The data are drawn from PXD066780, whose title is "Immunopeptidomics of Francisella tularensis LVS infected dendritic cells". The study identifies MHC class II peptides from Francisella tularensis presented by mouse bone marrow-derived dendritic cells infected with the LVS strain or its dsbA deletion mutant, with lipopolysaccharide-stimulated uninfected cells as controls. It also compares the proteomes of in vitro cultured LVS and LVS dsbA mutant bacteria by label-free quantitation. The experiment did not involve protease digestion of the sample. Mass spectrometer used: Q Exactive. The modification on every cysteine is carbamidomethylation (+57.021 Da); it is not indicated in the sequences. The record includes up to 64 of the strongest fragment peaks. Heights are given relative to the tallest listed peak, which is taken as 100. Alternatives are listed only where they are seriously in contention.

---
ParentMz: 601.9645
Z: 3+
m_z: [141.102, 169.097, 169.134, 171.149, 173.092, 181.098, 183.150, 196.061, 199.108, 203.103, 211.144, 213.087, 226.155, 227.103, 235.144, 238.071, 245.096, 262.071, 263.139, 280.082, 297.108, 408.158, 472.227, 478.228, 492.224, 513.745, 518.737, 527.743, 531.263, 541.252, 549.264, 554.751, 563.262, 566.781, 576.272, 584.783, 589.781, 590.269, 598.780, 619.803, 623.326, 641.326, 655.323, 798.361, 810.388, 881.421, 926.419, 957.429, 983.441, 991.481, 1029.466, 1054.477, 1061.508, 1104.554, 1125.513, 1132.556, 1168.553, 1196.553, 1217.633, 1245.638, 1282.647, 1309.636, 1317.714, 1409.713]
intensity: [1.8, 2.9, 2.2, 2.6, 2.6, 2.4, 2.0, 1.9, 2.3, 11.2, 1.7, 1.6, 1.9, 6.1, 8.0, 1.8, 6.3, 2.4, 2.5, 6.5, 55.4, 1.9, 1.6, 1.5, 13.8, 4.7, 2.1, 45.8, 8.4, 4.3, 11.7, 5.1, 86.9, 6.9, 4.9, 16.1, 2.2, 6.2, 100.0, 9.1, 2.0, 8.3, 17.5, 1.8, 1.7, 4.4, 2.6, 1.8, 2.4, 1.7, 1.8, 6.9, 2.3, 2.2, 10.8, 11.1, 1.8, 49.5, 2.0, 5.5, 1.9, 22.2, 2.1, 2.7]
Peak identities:
ion	m/z
a(2)	141.102
b(2)	169.097
internal-VY-CO	235.144
internal-PM(ox)	245.096
internal-VY	263.139
y(2)	297.108
internal-PM(ox)Y	408.158
b(9)-H2O++	518.737
b(9)++	527.743
b(10)-NH3++	554.751
b(10)++	563.262
b(11)-H2O++	589.781
b(11)-NH3++	590.269
b(11)++	598.780
b(12)++	655.323
b(6)	798.361
b(8)	926.419
b(9)	1054.477
b(10)	1125.513
b(11)-CH4SO	1132.556
a(11)	1168.553
b(11)	1196.553
b(12)-CH4SO	1245.638
b(12)	1309.636
Top hit: APM(ox)YYRGAQAAIVVYD
P(correct): 99%
Also possible: none
Mods: oxidation on M3 | Elemental formula: C82H122N20O24S | Monoisotopic mass: 1802.8662 Da | Cleavages seen: 8 of 15 | Residues the ladder does not order: A1-P2, M3-R6, G7-A8, Y15-D16